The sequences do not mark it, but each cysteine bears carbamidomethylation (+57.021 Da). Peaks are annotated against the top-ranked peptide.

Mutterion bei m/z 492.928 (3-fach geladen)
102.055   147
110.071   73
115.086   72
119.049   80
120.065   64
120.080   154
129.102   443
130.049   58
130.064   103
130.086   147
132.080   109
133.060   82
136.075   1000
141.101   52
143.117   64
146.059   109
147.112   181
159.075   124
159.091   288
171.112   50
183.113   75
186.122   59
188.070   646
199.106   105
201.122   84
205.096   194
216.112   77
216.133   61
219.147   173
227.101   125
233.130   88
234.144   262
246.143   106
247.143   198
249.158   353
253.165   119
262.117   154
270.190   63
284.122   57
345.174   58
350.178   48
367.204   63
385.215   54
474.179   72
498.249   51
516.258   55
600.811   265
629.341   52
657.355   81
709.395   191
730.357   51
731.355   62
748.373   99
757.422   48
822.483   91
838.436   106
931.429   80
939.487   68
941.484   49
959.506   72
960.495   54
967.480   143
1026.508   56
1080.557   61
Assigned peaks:
  136.075 imm. Y
  129.102 y1-H2O
  249.158 a2
  600.811 y10++
  234.144 y2
  147.112 y1
  102.055 imm. E
  130.086 y1-NH3
  657.355 y11++
  931.429 y8
  216.133 y2-H2O
  345.174 y3-H2O
  757.422 b6
Peptide call: YIIRPNIDEESK - very high
Mods: none
Calculated mass: 1475.7620 Da
Organism: Bacillus subtilis
Observed mass: 1475.762 Da
Specificity: one end was not made by the enzyme
Residues whose order the peaks leave open: I3-R4, P5-N6, I7-E10

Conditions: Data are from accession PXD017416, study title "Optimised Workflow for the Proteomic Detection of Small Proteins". The analysed material came from Bacillus subtilis subsp. subtilis str. 168. Recorded for this sample: strain: 168 trp+; material: cells (intracellular proteins); extract: Lys-C digest; method: Q Exactive, HCD. Fragmentation used: HCD.